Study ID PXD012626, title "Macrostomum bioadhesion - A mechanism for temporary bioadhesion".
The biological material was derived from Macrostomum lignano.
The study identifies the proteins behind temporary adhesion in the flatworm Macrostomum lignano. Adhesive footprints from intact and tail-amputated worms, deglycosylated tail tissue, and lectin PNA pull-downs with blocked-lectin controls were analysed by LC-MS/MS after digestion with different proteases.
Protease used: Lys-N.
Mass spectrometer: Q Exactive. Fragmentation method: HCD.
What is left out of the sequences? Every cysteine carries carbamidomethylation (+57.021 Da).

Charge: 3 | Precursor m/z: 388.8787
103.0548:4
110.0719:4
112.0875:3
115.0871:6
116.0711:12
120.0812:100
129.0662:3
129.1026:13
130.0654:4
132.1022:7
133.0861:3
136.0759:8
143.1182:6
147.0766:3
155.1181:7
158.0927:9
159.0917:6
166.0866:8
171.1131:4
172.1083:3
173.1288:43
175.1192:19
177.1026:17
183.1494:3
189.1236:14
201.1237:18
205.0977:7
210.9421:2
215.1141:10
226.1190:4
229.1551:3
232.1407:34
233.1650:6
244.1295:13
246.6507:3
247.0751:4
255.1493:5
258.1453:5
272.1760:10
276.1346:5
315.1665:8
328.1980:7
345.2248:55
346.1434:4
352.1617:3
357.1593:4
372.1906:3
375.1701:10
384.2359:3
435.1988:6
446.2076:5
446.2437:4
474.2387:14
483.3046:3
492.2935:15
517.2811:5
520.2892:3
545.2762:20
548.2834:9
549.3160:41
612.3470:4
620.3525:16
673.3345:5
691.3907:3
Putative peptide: KDMVAAGFLGR
Conf.: confident, 99%
Chemical formula: C51H85N15O14S | Calculated mass: 1163.6121 Da | Precursor error: +1.8 ppm | Observed mass: 1163.614 Da
Labelled peaks: [(120.0812, "immonium F"), (345.2248, "y(3)"), (549.3160, "y(5)"), (232.1407, "y(2)"), (545.2762, "b(5)"), (175.1192, "y(1)"), (177.1026, "int(GF-CO)"), (620.3525, "y(6)"), (492.2935, "y(4)"), (474.2387, "b(4)"), (244.1295, "b(2)"), (215.1141, "y(2)-NH3"), (375.1701, "b(3)"), (158.0927, "y(1)-NH3"), (328.1980, "y(3)-NH3"), (205.0977, "int(GF)"), (143.1182, "int(VA-CO)"), (517.2811, "a(5)"), (673.3345, "b(7)"), (276.1346, "int(AGF)"), (226.1190, "b(2)-H2O"), (357.1593, "b(3)-H2O"), (446.2437, "a(4)"), (346.1434, "int(DMV)"), (171.1131, "int(VA)"), (247.0751, "int(DM)"), (112.0875, "immonium R-NH3"), (129.0662, "int(AG)"), (691.3907, "y(7)"), (246.6507, "y(4)^2+")]